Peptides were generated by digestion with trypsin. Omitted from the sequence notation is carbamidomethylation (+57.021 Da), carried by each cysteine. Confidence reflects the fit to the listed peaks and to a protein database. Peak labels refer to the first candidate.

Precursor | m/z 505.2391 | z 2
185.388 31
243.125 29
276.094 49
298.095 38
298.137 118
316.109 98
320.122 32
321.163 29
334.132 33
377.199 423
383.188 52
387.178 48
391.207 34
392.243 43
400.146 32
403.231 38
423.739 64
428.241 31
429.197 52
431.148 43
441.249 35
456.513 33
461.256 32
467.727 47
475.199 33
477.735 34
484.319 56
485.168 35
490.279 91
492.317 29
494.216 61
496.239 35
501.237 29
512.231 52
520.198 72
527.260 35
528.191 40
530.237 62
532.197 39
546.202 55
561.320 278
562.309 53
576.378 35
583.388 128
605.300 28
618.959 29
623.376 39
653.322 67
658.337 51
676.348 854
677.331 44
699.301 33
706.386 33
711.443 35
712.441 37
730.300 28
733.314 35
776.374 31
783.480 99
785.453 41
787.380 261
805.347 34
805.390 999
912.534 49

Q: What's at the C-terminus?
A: K = lysine.

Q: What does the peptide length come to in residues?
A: 9 residues.

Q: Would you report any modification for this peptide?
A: Modifications to report: none.

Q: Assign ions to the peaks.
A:
mz,ion
377.199,y3+ +TEK
490.279,y4+ +I
561.320,y5+ +A
676.348,y6+ +D
805.390,y7+ +E
334.132,b3+ +GFE
520.198,b5+ +DA
658.337,y6-H2O+
787.380,y7-H2O+
467.727,y8-H2O++
431.148,b4-H2O+
496.239,parent-H2O++
316.109,int. EDA
429.197,int. EDAI

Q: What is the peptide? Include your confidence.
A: GFEDAITEK
Match probability: 99%

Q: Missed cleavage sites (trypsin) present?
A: No missed sites.